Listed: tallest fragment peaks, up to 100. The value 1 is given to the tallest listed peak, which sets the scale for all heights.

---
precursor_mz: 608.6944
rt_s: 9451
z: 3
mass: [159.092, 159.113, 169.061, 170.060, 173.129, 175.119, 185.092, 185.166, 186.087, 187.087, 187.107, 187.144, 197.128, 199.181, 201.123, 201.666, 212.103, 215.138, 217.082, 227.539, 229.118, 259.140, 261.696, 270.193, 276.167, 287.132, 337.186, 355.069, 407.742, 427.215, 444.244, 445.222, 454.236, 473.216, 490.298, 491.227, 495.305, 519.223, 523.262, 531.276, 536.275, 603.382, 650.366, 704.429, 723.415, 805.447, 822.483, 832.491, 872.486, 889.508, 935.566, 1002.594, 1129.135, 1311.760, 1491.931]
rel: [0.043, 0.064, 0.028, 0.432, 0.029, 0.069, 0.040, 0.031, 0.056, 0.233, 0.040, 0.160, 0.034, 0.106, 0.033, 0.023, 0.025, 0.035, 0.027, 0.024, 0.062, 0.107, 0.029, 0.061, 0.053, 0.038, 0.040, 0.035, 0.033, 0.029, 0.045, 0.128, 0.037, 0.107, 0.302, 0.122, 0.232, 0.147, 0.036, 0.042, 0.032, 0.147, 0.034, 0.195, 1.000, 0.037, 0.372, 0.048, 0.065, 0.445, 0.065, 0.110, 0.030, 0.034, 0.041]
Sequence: RLPGAIDVIGQTITISR[+14.0157], more likely than not
Measured neutral mass: 1823.061 Da
Marked peaks:
int(IS-CO) 173.129
b3-H2O++ 175.119
int(GQ) 186.087
int(TI-CO) 187.144
int(TI-H2O) 197.128
int(IS) 201.123
int(TI) 215.138
int(ID) 229.118
y2-NH3 259.140
b2 270.193
y2 276.167
y7-H2O++ 407.742
int(QTIT) 444.244
y4 490.298
b5 495.305
y5 603.382
y6 704.429
b7 723.415
b8-NH3 805.447
b8 822.483
y7 832.491
y8-NH3 872.486
y8 889.508
b9 935.566
y9 1002.594
y12-H2O 1311.760

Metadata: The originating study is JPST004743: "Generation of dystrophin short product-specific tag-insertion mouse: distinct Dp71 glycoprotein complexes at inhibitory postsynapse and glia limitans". The sample was sourced from Mus musculus. Peptides were generated by digestion with trypsin. MS2 spectra: HCD, acquired on Q Exactive.